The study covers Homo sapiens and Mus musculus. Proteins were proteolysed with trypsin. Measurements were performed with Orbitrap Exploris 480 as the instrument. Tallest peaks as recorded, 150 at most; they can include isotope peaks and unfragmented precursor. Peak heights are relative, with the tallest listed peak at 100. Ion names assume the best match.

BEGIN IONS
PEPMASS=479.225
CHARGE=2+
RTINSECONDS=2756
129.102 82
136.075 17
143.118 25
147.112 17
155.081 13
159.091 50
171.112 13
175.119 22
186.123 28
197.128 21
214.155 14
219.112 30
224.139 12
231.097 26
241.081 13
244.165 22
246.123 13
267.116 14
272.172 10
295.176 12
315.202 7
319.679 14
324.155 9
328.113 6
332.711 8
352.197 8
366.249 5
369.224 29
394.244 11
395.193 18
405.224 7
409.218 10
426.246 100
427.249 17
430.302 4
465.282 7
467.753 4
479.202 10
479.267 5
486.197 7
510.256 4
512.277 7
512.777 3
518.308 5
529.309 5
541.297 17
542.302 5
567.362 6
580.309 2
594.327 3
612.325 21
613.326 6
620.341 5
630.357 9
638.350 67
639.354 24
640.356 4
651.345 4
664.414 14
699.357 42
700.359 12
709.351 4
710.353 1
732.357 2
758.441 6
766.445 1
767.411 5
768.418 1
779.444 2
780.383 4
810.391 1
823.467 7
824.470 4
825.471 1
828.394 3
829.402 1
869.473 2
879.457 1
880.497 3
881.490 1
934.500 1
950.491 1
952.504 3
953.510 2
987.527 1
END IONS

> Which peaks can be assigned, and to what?
175.12 (y1 +R); 272.17 (y2 +P); 369.22 (y3 +P); 426.25 (y4 +G); 612.33 (y5 +W); 699.36 (y6 +S); 828.39 (y7 +E); 352.20 (y3-NH3); 409.22 (y4-NH3); 810.39 (y7-H2O); 241.08 (b2-H2O); 328.11 (b3-H2O); 231.10 (a2); 159.09 (immonium W); 427.25 (y4 13C); 613.33 (y5 13C); 700.36 (y6 13C); 829.40 (y7 13C)

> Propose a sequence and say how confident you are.
EESWGPPR (high)
Another precursor seems to contribute: QLAVAEGKPPEAPK/3 at m/z 478.94, with 147.11 (y1); 244.17 (y2); 315.20 (y3); 541.30 (y5); 638.35 (y6); 766.45 (y7); 823.47 (y8); 952.50 (y9)